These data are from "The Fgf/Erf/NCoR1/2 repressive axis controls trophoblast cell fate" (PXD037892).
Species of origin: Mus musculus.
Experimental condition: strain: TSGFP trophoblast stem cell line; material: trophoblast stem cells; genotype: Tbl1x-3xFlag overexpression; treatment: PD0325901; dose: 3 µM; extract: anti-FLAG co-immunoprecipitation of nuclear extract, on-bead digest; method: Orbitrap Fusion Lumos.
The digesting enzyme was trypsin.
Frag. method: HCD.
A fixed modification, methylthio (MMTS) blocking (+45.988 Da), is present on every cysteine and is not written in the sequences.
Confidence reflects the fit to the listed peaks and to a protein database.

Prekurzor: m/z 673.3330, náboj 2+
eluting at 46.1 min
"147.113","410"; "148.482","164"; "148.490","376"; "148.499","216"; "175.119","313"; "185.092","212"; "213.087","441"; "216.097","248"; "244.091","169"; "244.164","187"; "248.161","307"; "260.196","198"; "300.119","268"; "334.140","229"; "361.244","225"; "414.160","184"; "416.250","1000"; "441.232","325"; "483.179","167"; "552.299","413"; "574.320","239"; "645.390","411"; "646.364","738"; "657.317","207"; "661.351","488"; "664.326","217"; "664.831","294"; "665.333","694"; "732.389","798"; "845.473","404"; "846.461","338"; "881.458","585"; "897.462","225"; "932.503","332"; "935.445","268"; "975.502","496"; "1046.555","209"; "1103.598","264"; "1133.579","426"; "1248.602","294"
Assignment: PDSNSLASSAPATK (high, 99%)
Modified residues: none; Calculated monoisotopic mass: 1344.6521 Da; Explained intensity: 48%; Bonds covered: 11 of 13; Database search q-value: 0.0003; Protein: Treacle protein (Tcof1, O08784); Measured neutral mass: 1344.651 Da
Peak identities: 147.113 (y1); 185.092 (a2); 213.087 (b2); 248.161 (y2); 300.119 (b3); 414.160 (b4); 416.250 (y4); 483.179 (b5-H2O); 574.320 (y6); 661.351 (y7); 664.326 (parent-H2O²⁺); 664.831 (parent-H2O²⁺+i); 732.389 (y8); 845.473 (y9); 932.503 (y10); 1046.555 (y11); 1133.579 (y12); 1248.602 (y13)